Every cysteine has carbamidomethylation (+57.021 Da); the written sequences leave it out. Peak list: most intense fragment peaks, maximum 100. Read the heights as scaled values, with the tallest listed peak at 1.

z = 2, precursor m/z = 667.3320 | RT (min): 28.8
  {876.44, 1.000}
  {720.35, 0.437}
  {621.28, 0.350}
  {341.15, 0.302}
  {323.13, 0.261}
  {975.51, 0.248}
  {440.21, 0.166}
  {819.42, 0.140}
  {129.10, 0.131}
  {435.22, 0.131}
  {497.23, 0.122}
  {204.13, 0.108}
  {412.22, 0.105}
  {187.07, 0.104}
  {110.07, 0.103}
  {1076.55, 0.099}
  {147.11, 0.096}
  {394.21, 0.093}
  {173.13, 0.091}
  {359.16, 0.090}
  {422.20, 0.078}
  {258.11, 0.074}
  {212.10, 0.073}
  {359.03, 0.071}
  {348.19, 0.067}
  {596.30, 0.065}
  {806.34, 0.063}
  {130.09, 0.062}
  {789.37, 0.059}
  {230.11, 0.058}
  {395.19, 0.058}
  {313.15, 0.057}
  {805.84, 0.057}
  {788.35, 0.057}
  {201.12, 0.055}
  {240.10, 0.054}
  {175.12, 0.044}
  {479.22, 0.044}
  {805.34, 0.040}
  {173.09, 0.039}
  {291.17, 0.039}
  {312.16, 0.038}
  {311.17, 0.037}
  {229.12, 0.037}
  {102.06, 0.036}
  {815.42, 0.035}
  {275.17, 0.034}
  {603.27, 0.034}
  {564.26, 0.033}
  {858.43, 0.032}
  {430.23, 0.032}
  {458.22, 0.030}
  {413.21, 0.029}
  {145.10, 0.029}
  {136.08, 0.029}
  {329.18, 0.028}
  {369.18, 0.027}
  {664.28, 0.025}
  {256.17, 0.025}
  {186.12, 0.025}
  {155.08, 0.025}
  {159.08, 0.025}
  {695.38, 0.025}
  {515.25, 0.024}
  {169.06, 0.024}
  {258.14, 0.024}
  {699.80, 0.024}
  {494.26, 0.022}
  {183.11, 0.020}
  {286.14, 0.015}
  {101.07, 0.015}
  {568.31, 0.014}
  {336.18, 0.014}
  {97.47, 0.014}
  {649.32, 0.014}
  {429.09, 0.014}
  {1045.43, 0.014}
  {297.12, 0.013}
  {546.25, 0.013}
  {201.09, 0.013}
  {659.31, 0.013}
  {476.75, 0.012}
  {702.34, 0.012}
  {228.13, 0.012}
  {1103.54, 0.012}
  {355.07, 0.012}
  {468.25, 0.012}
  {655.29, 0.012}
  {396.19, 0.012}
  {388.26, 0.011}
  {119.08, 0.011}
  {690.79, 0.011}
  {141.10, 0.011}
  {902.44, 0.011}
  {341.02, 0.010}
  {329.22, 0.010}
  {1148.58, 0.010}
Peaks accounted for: y1 +K (147.11) | y2 +G (204.13) | y3 +S (291.17) | y4 +G (348.19) | y5 +S (435.22) | y6 +E (564.26) | y7 +G (621.28) | y8 +V (720.35) | y9 +V (819.42) | y10 +G (876.44) | y11 +V (975.51) | y12 +T (1076.55) | b2 +EG (187.07) | b3 +A (258.11) | b4 +T (359.16) | b5 +V (458.22) | b6 +G (515.25) | y1-H2O (129.10) | y1-NH3 (130.09) | y2-H2O (186.12) | y6-H2O (546.25) | y7-H2O (603.27) | y8-H2O (702.34) | y10-H2O (858.43) | b2-H2O (169.06) | b3-H2O (240.10) | b4-H2O (341.15) | b5-H2O (440.21) | b6-H2O (497.23) | b7-H2O (596.30) | b8-H2O (695.38) | a1 (102.06) | a2 (159.08) | a3 (230.11) | a5 (430.23) | internal AT-CO (145.10) | internal AT-H2O (155.08) | internal AT (173.09) | internal TV-CO (173.13) | internal TV-H2O (183.11) | internal TV (201.12) | internal VGV (256.17) | internal TVG (258.14) | internal VGE (286.14) | internal GATV (329.18)
Sequence: EGATVGVVGESGSGK, 99%
Molecular formula: C54H92N16O23
Calculated mass: 1332.6521 Da
Error: -2.0 ppm
Share of listed intensity explained: 71%
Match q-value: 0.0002

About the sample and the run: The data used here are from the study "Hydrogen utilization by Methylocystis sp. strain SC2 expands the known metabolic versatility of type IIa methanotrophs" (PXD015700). Source organism: Methylocystis hydrogenophila. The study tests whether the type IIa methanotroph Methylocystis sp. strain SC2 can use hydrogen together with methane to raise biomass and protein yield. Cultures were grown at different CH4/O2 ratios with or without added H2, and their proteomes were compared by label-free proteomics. The digest was prepared with trypsin. The data come from Q Exactive.